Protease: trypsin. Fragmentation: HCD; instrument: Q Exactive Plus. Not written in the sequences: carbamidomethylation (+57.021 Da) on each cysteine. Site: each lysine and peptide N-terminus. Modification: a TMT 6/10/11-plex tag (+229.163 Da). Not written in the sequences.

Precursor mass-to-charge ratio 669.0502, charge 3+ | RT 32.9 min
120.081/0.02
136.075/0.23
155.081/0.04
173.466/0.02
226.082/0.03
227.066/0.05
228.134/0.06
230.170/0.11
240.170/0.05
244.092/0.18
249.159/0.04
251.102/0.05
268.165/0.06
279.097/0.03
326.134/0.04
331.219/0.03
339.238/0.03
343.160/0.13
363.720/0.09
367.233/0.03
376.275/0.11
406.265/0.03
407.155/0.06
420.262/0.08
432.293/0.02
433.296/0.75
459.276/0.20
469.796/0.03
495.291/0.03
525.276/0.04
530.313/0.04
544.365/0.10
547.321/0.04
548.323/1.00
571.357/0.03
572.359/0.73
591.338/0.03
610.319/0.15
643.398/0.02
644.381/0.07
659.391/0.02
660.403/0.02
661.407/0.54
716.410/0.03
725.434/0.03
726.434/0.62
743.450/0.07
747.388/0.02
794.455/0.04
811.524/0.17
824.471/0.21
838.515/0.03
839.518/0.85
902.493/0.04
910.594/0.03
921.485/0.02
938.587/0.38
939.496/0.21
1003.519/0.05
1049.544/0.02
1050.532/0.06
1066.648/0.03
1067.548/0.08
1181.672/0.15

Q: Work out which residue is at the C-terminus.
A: Lysine, symbol K.

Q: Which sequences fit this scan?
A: TQLPGLVQDYLDGK
Estimated probability: 99%
Also possible: -

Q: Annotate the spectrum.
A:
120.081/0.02 ?
136.075/0.23 imm(Y)
155.081/0.04 int(PG)
173.466/0.02 ?
226.082/0.03 ?
227.066/0.05 ?
228.134/0.06 int(VQ)
230.170/0.11 intact tag
240.170/0.05 ?
244.092/0.18 int(QD)
249.159/0.04 ?
251.102/0.05 int(DY-CO)
268.165/0.06 int(LPG)
279.097/0.03 int(DY)
326.134/0.04 ?
331.219/0.03 b1
339.238/0.03 ?
343.160/0.13 int(VQD)
363.720/0.09 ?
367.233/0.03 int(PGLV)
376.275/0.11 y1
406.265/0.03 ?
407.155/0.06 int(QDY)
420.262/0.08 ?
432.293/0.02 ?
433.296/0.75 y2
459.276/0.20 b2
469.796/0.03 ?
495.291/0.03 int(PGLVQ)
525.276/0.04 y7-H2O^2
530.313/0.04 y3-H2O
544.365/0.10 a3
547.321/0.04 ?
548.323/1.00 y3
571.357/0.03 ?
572.359/0.73 b3
591.338/0.03 ?
610.319/0.15 int(PGLVQD)
643.398/0.02 y4-H2O
644.381/0.07 y4-NH3
659.391/0.02 ?
660.403/0.02 ?
661.407/0.54 y4
716.410/0.03 ?
725.434/0.03 ?
726.434/0.62 b5
743.450/0.07 ?
747.388/0.02 ?
794.455/0.04 ?
811.524/0.17 a6
824.471/0.21 y5
838.515/0.03 ?
839.518/0.85 b6
902.493/0.04 ?
910.594/0.03 a7
921.485/0.02 y6-H2O
938.587/0.38 b7
939.496/0.21 y6
1003.519/0.05 ?
1049.544/0.02 y7-H2O
1050.532/0.06 y7-NH3
1066.648/0.03 b8
1067.548/0.08 y7
1181.672/0.15 b9

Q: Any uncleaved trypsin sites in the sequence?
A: Zero missed sites.